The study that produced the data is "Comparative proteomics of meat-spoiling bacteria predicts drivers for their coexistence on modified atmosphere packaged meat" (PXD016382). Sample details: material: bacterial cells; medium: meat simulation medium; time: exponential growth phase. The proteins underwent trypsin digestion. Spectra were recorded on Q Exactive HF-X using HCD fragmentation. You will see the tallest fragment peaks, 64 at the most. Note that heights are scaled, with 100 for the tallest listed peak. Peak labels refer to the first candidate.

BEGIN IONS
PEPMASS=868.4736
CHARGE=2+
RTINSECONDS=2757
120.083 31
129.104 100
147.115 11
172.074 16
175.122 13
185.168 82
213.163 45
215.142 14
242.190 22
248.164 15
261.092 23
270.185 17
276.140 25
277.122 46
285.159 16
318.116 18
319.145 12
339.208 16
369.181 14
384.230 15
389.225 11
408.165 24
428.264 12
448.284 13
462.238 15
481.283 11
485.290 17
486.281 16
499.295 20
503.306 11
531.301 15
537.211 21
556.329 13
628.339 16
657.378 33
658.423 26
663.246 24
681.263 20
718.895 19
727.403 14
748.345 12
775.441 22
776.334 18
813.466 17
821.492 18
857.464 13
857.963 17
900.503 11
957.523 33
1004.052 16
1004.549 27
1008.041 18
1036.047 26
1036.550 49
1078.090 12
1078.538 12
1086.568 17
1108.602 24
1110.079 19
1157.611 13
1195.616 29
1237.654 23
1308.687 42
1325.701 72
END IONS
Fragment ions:
* 129.10 = y1-H2O
* 147.12 = y1
* 248.16 = y2
* 448.28 = y4
* 481.28 = b5-H2O
* 499.30 = b5
* 628.34 = b6
* 658.42 = y6
* 718.90 = y13++
* 775.44 = y14++
* 821.49 = y7
* 1108.60 = y10
* 1237.65 = y11
* 1308.69 = y12
Proposed peptide: ADLKAEATDYPLSLTK
Reliability: 99%
Other candidates: -
Modified residues: none; Elemental formula: C77H126N18O27; Backbone bonds with an ion: 10 of 15; Neutral mass: 1734.933 Da; Order not fixed by the main ion series: A1-D2, A7-D9, P11-L12, S13-L14
Apparently also in the isolation window: VLGNFGGGSVLM[+15.9949]KPAAEGSGVTAGGPVR (3+, m/z 867.80): y1 175.12, b2 213.16, b3 270.19, b4 384.23, y5 485.29, b5 531.30, y6 556.33, y7 657.38, y9 813.47, y10 900.50, y11 957.52, y12 1086.57, y13 1157.61, y15 1325.70